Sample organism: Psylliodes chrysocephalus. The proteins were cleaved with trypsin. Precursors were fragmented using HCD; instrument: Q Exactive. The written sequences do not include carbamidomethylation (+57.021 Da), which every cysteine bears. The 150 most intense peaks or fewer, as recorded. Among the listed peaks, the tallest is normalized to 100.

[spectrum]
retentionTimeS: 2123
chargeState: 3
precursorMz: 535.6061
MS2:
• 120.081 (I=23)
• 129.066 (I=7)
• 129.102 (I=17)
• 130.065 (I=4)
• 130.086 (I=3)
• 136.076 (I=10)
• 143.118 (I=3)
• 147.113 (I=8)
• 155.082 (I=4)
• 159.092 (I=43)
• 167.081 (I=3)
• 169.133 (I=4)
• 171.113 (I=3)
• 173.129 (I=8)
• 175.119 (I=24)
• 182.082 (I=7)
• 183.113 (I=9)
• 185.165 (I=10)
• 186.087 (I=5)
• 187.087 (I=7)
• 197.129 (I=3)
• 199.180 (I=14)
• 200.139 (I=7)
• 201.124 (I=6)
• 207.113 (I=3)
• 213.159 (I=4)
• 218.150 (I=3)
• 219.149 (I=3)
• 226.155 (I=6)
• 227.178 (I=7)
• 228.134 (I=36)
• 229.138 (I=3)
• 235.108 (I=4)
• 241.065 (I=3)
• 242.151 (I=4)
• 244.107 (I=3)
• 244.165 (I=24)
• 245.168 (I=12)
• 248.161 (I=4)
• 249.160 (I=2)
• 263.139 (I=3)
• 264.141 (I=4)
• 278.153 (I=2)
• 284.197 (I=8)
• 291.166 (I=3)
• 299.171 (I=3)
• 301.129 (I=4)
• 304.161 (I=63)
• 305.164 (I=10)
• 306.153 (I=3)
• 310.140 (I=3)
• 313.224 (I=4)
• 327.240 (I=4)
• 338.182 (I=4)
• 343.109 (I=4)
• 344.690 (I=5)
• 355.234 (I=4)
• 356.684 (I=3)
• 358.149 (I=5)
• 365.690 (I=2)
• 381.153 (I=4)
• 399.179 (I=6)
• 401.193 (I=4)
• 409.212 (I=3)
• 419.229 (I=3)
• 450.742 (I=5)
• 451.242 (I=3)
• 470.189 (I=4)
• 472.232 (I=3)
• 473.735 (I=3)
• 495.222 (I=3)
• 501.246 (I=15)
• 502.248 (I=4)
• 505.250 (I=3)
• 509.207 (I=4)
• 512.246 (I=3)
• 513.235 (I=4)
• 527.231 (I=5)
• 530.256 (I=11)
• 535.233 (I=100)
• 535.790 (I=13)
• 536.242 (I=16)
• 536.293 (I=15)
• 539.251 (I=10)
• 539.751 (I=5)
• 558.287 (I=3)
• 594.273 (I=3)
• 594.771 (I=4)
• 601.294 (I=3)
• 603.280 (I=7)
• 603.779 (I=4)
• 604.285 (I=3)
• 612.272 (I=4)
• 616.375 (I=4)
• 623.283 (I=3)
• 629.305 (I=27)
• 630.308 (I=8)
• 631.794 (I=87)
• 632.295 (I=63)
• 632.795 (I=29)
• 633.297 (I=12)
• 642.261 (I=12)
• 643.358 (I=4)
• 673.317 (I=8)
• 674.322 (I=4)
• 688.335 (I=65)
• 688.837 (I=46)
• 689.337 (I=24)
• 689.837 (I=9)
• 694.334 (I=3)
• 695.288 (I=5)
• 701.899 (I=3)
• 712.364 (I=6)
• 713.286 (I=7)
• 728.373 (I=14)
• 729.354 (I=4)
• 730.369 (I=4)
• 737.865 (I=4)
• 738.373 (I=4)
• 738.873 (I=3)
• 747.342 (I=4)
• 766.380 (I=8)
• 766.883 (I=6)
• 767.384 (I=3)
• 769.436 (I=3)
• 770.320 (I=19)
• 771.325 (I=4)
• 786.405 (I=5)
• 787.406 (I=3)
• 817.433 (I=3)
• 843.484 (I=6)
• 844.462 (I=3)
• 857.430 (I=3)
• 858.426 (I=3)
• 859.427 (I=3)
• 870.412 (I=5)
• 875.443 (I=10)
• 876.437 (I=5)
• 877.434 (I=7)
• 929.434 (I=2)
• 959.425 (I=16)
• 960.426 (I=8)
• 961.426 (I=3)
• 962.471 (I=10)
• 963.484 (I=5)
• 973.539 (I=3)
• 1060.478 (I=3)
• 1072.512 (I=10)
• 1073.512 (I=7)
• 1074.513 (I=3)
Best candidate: KDGTQISFVQYYR
Est. probability: 0.99
Mods: none; Formula: C73H109N19O22; Share of listed intensity explained: 14%; Cleavages seen: 8 of 12; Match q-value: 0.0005; Protein: Piwi (PSYICH_LOCUS14431, A0A9P0D8T4); Organism: Psylliodes chrysocephalus; Measured neutral mass: 1603.796 Da
Assigned peaks: [(120.081, "imm. F"), (136.076, "imm. Y"), (175.119, "y1"), (338.182, "y2"), (356.684, "b7-H2O(2+)"), (365.690, "b7(2+)"), (501.246, "y3"), (502.248, "y3 13C"), (512.246, "b5-H2O"), (513.235, "b5-NH3"), (530.256, "b5"), (612.272, "y4-NH3"), (629.305, "y4"), (630.308, "y4 13C"), (712.364, "b7-H2O"), (728.373, "y5"), (730.369, "b7"), (875.443, "y6"), (877.434, "b8"), (962.471, "y7")]